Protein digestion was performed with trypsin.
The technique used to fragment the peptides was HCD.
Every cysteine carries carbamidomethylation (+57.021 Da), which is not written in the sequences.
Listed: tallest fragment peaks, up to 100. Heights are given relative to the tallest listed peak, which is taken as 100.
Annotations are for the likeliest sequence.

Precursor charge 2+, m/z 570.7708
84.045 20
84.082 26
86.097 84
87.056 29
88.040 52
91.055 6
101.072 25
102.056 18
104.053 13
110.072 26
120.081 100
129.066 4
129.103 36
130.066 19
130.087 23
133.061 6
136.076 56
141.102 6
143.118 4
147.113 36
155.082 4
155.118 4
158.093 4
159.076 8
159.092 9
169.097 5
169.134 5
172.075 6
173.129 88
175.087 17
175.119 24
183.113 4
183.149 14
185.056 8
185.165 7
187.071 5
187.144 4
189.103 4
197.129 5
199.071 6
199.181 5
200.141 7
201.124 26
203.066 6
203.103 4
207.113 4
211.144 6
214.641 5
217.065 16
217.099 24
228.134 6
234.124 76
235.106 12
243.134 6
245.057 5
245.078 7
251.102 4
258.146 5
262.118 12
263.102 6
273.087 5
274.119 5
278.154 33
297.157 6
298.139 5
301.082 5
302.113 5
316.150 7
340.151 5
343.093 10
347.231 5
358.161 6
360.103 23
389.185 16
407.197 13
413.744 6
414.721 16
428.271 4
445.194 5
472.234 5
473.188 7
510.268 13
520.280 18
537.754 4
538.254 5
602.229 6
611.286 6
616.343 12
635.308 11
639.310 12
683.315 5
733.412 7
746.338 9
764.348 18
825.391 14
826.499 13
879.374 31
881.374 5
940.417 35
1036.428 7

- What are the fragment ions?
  {"175.119": "y1", "510.268": "y4", "639.310": "y5", "825.391": "y6", "940.417": "y7", "201.124": "b2", "316.150": "b3", "158.093": "y1-NH3", "183.113": "b2-H2O", "298.139": "b3-H2O", "173.129": "a2", "84.045": "immonium E-H2O", "88.040": "immonium D", "102.056": "immonium E", "136.076": "immonium Y", "159.092": "immonium W"}

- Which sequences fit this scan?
  1. TVDWEATYR (99%)
Further peaks fit a co-eluting peptide: NFDEDIEMK (2+, m/z 570.75): y1 147.113, b2 262.118, y2 278.154, y3 407.197, y4 520.280, y5 635.308, y6 764.348, y7 879.374